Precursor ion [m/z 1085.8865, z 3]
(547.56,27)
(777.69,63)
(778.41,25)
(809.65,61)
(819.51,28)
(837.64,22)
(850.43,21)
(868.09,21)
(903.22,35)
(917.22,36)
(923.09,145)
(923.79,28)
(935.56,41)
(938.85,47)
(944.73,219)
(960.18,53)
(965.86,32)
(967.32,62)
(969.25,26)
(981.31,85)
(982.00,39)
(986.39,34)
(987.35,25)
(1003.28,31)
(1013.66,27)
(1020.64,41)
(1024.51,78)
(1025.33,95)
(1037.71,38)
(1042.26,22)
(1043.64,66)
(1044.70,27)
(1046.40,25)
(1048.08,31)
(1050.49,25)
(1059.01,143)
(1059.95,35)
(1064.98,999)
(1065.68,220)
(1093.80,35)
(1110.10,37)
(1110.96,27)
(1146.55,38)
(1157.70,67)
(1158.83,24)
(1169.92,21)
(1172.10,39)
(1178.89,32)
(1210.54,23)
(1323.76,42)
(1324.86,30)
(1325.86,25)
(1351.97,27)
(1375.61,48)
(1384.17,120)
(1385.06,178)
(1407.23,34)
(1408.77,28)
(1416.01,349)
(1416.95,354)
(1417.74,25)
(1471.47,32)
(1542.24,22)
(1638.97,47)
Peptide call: AIIQPGGSIKDQDSIDM(ox)ANKHGIAM(ox)VVTGTR
Probability correct: 0.90
Elemental formula: C136H231N41O47S2
Calculated monoisotopic mass: 3254.6387 Da
Share of listed intensity explained: 18%
Bond coverage: 8 of 30
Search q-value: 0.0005
Organism: Staphylococcus aureus
Assignments:
850.43	y8
1020.64	y10
1157.70	y11
923.79	y17^2+
967.32	y18^2+
1416.01	y27^2+
837.64	b9
1323.76	b13
1638.97	b16
819.51	b9-H2O
981.31	y28-H2O^3+ or y28-NH3^3+
1158.83	y11 13C
1324.86	b13 13C

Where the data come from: Species of origin: Staphylococcus aureus. The sample: genotype: srtA deletion; treatment: albumin bait; extract: albumin pull-down. Enzymatic digestion was performed using trypsin. MS instrument: LTQ Orbitrap Elite | fragmentation: CID. Fragment tolerance: 0.5 m/z.